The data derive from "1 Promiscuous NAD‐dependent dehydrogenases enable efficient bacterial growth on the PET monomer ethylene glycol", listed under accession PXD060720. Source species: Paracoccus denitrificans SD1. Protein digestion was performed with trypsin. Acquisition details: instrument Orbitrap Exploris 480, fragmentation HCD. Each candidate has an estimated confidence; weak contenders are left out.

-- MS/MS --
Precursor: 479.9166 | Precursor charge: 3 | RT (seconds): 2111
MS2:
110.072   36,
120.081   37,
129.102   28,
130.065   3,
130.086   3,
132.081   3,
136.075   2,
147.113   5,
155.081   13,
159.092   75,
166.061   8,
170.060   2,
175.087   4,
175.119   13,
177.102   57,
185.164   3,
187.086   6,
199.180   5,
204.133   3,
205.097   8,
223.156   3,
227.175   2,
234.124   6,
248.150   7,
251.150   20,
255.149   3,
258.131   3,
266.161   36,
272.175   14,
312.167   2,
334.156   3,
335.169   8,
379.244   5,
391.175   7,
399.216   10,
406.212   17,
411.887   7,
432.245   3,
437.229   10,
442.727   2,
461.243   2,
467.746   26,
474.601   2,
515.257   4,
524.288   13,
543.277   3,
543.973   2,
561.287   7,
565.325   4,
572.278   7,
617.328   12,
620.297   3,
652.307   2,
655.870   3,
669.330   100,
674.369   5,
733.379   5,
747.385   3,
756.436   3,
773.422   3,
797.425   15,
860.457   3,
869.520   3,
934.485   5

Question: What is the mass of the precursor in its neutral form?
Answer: Using (m/z − 1.00728) × 3, the mass is 1436.728 Da.

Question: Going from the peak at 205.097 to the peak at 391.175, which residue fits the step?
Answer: Subtraction gives 186.078, which matches the residue mass of tryptophan (W) (186.079).

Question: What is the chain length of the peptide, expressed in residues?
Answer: The peptide is 12 residues long.

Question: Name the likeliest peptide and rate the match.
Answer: {"GFWIHKPGPQDR": 0.99}

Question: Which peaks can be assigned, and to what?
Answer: [(175.119, "y1"), (515.257, "y4"), (258.131, "y4^2"), (572.278, "y5"), (669.330, "y6"), (335.169, "y6^2"), (797.425, "y7"), (399.216, "y7^2"), (934.485, "y8"), (467.746, "y8^2"), (524.288, "y9^2"), (617.328, "y10^2"), (411.887, "y10^3"), (205.097, "b2"), (391.175, "b3"), (652.307, "y6-NH3"), (187.086, "b2-H2O"), (177.102, "a2"), (155.081, "PG internal"), (223.156, "IH-CO internal"), (251.150, "IH internal"), (266.161, "HK internal"), (334.156, "FW internal"), (379.244, "IHK internal"), (437.229, "WIH internal"), (565.325, "WIHK internal"), (110.072, "H immonium"), (120.081, "F immonium"), (159.092, "W immonium")]